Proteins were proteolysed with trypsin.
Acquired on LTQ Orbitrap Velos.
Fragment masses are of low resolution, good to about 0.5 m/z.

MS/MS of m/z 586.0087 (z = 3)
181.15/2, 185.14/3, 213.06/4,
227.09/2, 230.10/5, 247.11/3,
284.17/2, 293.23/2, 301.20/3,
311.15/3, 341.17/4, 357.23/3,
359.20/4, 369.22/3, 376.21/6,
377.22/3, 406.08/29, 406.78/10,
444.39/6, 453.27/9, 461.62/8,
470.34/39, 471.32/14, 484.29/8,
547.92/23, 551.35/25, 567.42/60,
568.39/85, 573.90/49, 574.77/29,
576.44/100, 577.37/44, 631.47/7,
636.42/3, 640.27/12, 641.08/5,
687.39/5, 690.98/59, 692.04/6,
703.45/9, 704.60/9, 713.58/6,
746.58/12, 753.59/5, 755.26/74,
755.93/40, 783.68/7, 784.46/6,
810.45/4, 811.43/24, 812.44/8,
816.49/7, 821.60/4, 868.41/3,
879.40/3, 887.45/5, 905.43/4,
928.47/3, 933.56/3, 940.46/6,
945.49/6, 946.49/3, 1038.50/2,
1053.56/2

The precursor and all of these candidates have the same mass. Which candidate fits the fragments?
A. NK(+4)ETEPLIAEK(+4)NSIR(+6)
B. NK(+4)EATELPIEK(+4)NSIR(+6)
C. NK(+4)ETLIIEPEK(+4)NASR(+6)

C fits best.

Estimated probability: 99%
What each peak is:
y1 181.15
b2 247.11
b3-NH3 359.20
b3 376.21
y7^2 406.08
y4 453.27
y5-H2O 567.42
y5-NH3 568.39
y11^2 640.27
y12^2 690.98
b6 703.45
y13-H2O^2 746.58
y13^2 755.26
y7 811.43
y7+i 812.44
b7 816.49
y14^2 821.60
y8 940.46
b8 945.49
b8+i 946.49
y9 1053.56